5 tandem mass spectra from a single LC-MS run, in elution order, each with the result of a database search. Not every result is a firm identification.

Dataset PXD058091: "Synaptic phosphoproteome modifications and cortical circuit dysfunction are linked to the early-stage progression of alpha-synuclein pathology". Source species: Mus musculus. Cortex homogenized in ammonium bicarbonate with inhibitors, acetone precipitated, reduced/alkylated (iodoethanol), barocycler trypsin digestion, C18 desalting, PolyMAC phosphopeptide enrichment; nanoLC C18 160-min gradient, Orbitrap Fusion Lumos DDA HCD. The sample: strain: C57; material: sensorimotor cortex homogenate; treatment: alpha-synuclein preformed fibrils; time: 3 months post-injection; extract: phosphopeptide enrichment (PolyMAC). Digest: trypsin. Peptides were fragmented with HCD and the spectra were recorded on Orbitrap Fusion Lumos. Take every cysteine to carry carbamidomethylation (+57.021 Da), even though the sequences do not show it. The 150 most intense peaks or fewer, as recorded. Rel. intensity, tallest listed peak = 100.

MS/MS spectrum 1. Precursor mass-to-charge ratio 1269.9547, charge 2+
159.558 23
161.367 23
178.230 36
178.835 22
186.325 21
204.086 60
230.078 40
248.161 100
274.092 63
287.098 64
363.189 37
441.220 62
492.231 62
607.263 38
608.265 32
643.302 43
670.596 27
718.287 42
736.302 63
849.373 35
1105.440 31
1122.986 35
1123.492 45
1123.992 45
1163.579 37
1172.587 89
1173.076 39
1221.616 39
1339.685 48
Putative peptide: NDGVKES(ph)S(ph)ES(ph)TNTTIEDEDTK (prob. 0.20) / NDGVKES(ph)S(ph)EST(ph)NTTIEDEDTK (prob. 0.10) / NDGVKESS(ph)ES(ph)T(ph)NTTIEDEDTK (prob. 0.10) / NDGVKES(ph)SES(ph)T(ph)NTTIEDEDTK (prob. 0.10) / none of these (prob. 0.50)
Localization is not certain.
Ion assignments (top candidate): b2 (230.078), y2 (248.161), b3 (287.098), y3 (363.189), y4 (492.231), y5 (607.263), b6 (643.302), y6-H2O (718.287), y6 (736.302)

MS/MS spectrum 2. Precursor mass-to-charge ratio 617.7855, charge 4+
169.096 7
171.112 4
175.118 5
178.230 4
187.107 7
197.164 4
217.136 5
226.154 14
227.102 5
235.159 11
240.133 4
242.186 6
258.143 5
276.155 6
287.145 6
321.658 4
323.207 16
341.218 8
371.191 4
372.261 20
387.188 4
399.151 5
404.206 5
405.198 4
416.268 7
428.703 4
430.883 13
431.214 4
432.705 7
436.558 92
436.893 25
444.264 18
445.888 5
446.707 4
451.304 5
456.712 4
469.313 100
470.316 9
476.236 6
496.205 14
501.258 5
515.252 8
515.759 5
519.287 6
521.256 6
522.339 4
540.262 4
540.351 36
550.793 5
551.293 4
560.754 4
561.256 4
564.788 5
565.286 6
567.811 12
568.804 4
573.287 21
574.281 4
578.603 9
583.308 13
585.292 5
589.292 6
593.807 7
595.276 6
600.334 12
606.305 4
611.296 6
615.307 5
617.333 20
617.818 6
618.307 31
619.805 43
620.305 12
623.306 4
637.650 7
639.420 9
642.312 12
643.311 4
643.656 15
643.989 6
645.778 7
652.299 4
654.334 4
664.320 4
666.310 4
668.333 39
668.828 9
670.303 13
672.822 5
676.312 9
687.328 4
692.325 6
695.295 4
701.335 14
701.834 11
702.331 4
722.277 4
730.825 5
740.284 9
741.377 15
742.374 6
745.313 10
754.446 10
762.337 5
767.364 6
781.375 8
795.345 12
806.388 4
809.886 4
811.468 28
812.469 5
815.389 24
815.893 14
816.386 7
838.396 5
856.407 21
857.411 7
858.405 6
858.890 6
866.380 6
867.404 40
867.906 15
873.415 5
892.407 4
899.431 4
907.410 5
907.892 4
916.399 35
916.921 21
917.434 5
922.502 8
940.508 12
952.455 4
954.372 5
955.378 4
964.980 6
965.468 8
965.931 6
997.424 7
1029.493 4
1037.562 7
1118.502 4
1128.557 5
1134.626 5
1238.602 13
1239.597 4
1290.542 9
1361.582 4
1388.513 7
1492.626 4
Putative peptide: GSGREEEKGVVTN(deam)GLDVS(ph)PAEEK (prob. 0.90)
PTMs: deamidation on N13 and phosphorylation on S18
Backbone bonds with an ion: 14 of 22
Ion assignments: y2-H2O (258.143), y2 (276.155), y5²⁺ (287.145), y6-H3PO4²⁺ (321.658), y7-H3PO4²⁺ (371.191), y3-H2O (387.188), y3 (405.198), y8-H3PO4²⁺ (428.703), b9-H2O²⁺ (456.712), y4 (476.236), b10²⁺ (515.252), b10²⁺ isotope (515.759), b11²⁺ (564.788), b11²⁺ isotope (565.286), y5 (573.287), b12-H2O²⁺ (606.305), b12²⁺ (615.307), y6-H3PO4 (642.312), y6-H3PO4 isotope (643.311), b13²⁺ (672.822), b14-H2O²⁺ (692.325), b14²⁺ (701.335), b14²⁺ isotope (701.834), b14²⁺ 2nd isotope (702.331), y6-H2O (722.277), y6 (740.284), y7-H3PO4 (741.377), y7-H3PO4 isotope (742.374), b7 (745.313), b16-H2O²⁺ (806.388), b16²⁺ (815.389), b16²⁺ isotope (815.893), y8-H3PO4 (856.407), y8-H3PO4 isotope (857.411), b8 (873.415), b18-H3PO4²⁺ (899.431), y8 (954.372), y8 isotope (955.378), b10 (1029.493), b11 (1128.557)

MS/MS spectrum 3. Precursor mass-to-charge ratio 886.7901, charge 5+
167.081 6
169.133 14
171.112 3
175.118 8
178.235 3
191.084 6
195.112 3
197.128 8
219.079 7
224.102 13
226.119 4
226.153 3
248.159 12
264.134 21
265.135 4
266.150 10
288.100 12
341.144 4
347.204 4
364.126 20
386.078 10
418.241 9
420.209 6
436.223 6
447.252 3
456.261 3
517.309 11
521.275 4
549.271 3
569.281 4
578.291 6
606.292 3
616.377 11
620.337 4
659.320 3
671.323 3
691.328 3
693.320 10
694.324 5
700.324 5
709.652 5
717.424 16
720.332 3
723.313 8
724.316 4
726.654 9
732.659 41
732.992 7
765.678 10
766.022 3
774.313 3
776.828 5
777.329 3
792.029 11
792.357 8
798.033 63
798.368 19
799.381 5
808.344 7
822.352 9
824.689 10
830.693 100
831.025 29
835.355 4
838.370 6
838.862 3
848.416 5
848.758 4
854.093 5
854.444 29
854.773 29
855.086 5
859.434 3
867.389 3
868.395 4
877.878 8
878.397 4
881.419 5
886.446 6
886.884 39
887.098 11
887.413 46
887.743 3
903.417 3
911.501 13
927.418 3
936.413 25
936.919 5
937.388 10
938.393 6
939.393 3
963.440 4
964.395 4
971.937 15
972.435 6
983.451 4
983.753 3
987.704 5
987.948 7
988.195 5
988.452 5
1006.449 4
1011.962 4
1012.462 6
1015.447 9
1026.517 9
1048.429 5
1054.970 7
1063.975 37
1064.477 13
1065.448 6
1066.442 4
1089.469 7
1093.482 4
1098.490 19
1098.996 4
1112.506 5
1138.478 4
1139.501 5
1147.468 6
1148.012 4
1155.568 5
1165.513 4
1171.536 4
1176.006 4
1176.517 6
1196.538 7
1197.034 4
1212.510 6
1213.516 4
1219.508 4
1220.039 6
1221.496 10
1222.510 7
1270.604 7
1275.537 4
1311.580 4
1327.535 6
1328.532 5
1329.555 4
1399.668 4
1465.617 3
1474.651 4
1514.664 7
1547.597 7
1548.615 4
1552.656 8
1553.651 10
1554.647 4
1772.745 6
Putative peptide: M(ox)AS(ph)PPPSGPPSAAHTPFHQSPVEEKSEPQDFQEDSWGDTK at M+1 (prob. 0.40) / M(ox)ASPPPSGPPSAAHTPFHQS(ph)PVEEKSEPQDFQEDSWGDTK at M+1 (prob. 0.30) / M(ox)ASPPPSGPPSAAHT(ph)PFHQSPVEEKSEPQDFQEDSWGDTK at M+1 (prob. 0.10) / none of these (prob. 0.20)
Localization is not certain.
Ion assignments (top candidate): a2 (191.084), b2 (219.079), y2 (248.159), b3-H3PO4 (288.100), b3 (386.078), y4 (420.209), y5 (606.292), y6 (693.320), y6 isotope (694.324), b8-H3PO4 (723.313), b8-H3PO4 isotope (724.316), y13²⁺ (776.828), y13²⁺ isotope (777.329), y7 (808.344), y8 (937.388), y8 isotope (938.393), y8 2nd isotope (939.393), y9-NH3 (1048.429), y9 (1065.448), y9 isotope (1066.442), y20²⁺ (1176.006), y20²⁺ isotope (1176.517), y10 (1212.510), y10 isotope (1213.516), y21²⁺ (1219.508), y11 (1327.535), y11 isotope (1328.532), y25-NH3²⁺ (1465.617), y13 (1552.656), y13 isotope (1553.651), y13 2nd isotope (1554.647)

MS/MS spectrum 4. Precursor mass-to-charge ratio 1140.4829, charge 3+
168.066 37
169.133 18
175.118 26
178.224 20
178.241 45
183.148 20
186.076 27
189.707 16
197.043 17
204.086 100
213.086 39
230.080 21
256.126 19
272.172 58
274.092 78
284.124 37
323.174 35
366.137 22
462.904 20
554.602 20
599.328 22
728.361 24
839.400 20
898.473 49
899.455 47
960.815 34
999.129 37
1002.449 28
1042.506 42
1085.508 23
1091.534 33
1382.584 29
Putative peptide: NDPDAGKEFEQIEQLKS(ph)DDS(ph)N(deam)GIENNVPR (prob. 0.50) / none of these (prob. 0.50)
Ion assignments: y1 (175.118), b2 (230.080), y2 (272.172), y5 (599.328), y6 (728.361), y8 (898.473)

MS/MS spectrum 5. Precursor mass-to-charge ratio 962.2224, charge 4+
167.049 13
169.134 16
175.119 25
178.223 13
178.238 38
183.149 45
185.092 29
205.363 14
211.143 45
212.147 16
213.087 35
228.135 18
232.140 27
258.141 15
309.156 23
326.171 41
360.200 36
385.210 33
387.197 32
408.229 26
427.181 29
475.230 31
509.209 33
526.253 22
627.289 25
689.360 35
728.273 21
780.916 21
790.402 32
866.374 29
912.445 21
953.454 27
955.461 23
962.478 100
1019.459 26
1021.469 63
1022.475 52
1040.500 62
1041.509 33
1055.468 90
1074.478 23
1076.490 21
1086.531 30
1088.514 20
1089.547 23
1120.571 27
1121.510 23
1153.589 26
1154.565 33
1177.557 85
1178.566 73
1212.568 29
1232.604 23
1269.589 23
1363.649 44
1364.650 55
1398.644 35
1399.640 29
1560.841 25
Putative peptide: VSRS(ph)LDGAPIGVVDQSPPGEGSVPGPGVISYTTIQDGR at M+1 (prob. 0.45) / VS(ph)RSLDGAPIGVVDQSPPGEGSVPGPGVISYTTIQDGR at M+1 (prob. 0.40) / VS(ph)RSLDGAPIGVVDQ(deam)SPPGEGSVPGPGVISYTTIQDGR (prob. 0.05)
Ion assignments (top candidate): y1 (175.119), y2 (232.140), int PGPG (309.156), y7-NH3²⁺ (387.197), y4 (475.230), y6 (689.360), y15²⁺ (780.916), y7 (790.402), b8 (866.374), y8 (953.454), b20²⁺ (1021.469), y9 (1040.500), y9 isotope (1041.509), y10 (1153.589), b12 (1232.604)